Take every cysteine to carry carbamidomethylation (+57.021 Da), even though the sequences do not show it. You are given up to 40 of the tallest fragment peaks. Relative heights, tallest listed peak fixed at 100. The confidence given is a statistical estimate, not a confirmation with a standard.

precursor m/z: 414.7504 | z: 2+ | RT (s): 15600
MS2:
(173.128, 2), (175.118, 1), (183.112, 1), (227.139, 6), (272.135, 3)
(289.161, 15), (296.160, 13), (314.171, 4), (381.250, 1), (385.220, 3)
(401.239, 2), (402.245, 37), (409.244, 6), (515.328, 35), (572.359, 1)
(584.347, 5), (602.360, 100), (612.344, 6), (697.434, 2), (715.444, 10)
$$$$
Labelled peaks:
y1+ +R	175.12
y3+ +GG	289.16
y4+ +L	402.25
y5+ +L	515.33
y6+ +S	602.36
y7+ +L	715.44
b2+ +[Acetyl]-AL	227.14
b3+ +S	314.17
y3-NH3+	272.14
y4-NH3+	385.22
y6-H2O+	584.35
y7-H2O+	697.43
b3-H2O+	296.16
b4-H2O+	409.24
Candidates:
  [Acetyl]-ALSLLGGR | 99%
Molecular formula: C36H65N11O11
Mass error: -0.3 ppm
Intensity explained: 95%
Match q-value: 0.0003
Residues the ladder does not order: none

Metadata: Derived from Physcomitrium patens. The digest was prepared with trypsin. Acquisition was done on LTQ Orbitrap Velos.